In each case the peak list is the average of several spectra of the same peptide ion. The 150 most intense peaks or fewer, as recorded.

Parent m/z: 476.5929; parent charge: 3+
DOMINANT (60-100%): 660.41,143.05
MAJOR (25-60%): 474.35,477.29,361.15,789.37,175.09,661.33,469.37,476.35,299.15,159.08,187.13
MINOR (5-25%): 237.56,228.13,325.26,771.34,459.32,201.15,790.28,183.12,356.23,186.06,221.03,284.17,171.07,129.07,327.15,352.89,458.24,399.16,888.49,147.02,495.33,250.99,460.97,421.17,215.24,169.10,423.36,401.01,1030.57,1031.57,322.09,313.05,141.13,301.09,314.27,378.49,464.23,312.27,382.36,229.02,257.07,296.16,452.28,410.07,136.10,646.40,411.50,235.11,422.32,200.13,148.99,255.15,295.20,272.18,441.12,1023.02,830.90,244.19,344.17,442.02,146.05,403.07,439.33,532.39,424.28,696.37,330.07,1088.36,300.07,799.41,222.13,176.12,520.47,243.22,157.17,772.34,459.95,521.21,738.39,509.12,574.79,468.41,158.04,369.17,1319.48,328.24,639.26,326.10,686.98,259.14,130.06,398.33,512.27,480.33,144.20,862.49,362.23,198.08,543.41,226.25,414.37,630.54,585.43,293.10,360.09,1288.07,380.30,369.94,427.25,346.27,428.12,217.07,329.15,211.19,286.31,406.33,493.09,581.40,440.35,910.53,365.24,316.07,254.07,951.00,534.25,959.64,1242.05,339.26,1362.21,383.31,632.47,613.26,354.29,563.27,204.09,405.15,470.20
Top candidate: GILNAAVEGELWR, probability 99%
Modifications: none
Elemental formula: C64H102N18O19
Calculated mass: 1426.7569 Da
Share of listed intensity explained: 29%
Backbone bonds with an ion: 10 of 12
Residues the ladder does not order: G1-I2, G9-E10
Fragment annotation:
- 143.05: a2
- 159.08: imm. W
- 171.07: b2
- 175.09: y1
- 284.17: b3
- 344.17: y2-NH3
- 361.15: y2
- 362.23: y2 M+1
- 380.30: b4-H2O
- 398.33: b4
- 452.28: b5-NH3
- 474.35: y3
- 480.33: y8^2
- 534.25: b11^2
- 660.41: y5
- 661.33: y5 M+1
- 789.37: y6
- 790.28: y6 M+1
- 888.49: y7
- 1030.57: y9

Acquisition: This sample is of Zea mays origin. Fragmentation used: HCD. Fragment masses are of low resolution, good to about 0.5 m/z.